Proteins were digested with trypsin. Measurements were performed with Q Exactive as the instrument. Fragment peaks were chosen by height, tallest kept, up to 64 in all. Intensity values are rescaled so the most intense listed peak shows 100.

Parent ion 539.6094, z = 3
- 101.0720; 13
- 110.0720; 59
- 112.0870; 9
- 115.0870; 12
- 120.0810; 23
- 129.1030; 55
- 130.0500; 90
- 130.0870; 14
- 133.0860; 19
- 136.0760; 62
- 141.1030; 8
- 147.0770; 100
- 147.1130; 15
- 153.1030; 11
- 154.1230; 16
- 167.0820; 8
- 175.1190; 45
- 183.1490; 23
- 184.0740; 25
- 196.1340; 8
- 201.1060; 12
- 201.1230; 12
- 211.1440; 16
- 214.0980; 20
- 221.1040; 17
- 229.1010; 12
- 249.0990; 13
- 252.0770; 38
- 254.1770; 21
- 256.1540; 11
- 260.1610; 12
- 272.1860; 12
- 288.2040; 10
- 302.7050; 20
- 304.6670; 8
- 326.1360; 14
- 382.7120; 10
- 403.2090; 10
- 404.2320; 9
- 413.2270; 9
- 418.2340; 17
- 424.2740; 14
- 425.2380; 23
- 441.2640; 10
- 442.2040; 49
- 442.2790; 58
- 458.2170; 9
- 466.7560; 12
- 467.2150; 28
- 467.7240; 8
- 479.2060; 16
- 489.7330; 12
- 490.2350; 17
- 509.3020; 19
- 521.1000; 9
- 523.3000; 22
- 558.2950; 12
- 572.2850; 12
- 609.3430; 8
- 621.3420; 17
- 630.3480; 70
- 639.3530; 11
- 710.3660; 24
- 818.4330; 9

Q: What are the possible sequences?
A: ERRPS(ph)VGAPLVDIQ (confidence 99%)

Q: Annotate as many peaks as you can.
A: y1+ +Q (147.0770), y2+ +I (260.1610), b8++ (467.2150), b10++ +PL (572.2850), y1-NH3+ (130.0500), b5-H3PO4++ (304.6670), b7-H3PO4++ (382.7120), b8-H3PO4++ (418.2340), b8-H2O++ (458.2170), b9-H3PO4++ (466.7560), b10-H3PO4++ (523.3000), b12-H3PO4++ (630.3480), int PLVD (425.2380), Imm-Q (101.0720), Imm-R-NH3 (112.0870)